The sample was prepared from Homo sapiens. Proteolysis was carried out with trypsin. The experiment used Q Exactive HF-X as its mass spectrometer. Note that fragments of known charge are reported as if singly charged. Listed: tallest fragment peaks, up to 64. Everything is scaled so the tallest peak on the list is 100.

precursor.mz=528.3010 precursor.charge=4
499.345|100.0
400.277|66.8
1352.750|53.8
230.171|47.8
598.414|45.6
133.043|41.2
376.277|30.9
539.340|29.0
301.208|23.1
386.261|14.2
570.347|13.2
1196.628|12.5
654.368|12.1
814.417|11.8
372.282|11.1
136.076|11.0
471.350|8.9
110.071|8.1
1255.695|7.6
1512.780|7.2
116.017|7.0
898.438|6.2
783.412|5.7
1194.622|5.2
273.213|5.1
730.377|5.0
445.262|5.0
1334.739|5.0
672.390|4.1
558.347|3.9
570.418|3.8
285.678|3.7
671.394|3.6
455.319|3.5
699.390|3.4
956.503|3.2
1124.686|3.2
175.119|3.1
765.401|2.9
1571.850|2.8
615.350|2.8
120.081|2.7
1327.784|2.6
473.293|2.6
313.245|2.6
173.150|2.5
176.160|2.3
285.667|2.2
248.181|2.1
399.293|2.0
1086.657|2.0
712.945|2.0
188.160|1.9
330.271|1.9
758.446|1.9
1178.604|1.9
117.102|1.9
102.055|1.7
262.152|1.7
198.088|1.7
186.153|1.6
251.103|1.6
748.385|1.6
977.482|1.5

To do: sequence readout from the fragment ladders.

The uncharged mass of the precursor at m/z 528.3010 (4+) is 2109.175 Da.

From the C-terminus, the y series, with water plus one proton (19.018) as its origin:
y1 376.277: +357.259 = K(+229.16)
y2 539.340: +163.063 = Y
y3 654.368: +115.028 = D
y4 783.412: +129.044 = E
y5 898.438: +115.026 = D
y6 1255.695: +357.257 = K(+229.16)
y7 1352.750: +97.055 = P
y8 1512.780: +160.030 = C(+57.02)
Last y ion to whole peptide (MH+): 597.40 = a stretch that the mass alone does not identify

b fragments, read from the N-terminus, starting with one proton (1.007):
b1 301.208: +300.201 = A with the terminal +229.16
b2 400.277: +99.069 = V
b3 499.345: +99.068 = V
b4 598.414: +99.069 = V
b5 758.446: +160.032 = C(+57.02)
b(n) 1327.784: +569.338 = a stretch that the mass alone does not identify
b(n) 1571.850: +244.066 = a gap, perhaps D + E
(MH+ - H2O) less the final b ion: 520.32 = a gap, perhaps K(+229.16) + Y

Match: [TMT6plex]-AVVVC[Carbamidomethyl]PK[TMT6plex]DEDYK[TMT6plex], calculated mass 2109.175 Da.

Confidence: 99%
Interpreted peaks: 499.345 b3+; 400.277 b2+; 1352.750 y7+; 230.171 cleaved tag; 598.414 b4+; 133.043 Imm-C(cam); 376.277 y1+; 539.340 y2+; 301.208 b1+; 570.347 internal PK[TMT6plex]D; 654.368 y3+; 814.417 internal PK[TMT6plex]DED; 372.282 a2+; 136.076 Imm-Y; 471.350 a3+; 1255.695 y6+; 1512.780 y8+; 898.438 y5+; 783.412 y4+; 273.213 a1+; 730.377 internal C[Carbamidomethyl]PK[TMT6plex]D; 1334.739 y7-H2O+; 570.418 a4+; 455.319 internal PK[TMT6plex]; 699.390 internal PK[TMT6plex]DE; 765.401 y4-H2O+; 1571.850 b10+; 615.350 internal C[Carbamidomethyl]PK[TMT6plex]; 1327.784 b8+; 473.293 internal K[TMT6plex]D; 758.446 b5+; 102.055 Imm-E; 748.385 y8-NH3++; 977.482 internal PK[TMT6plex]DEDY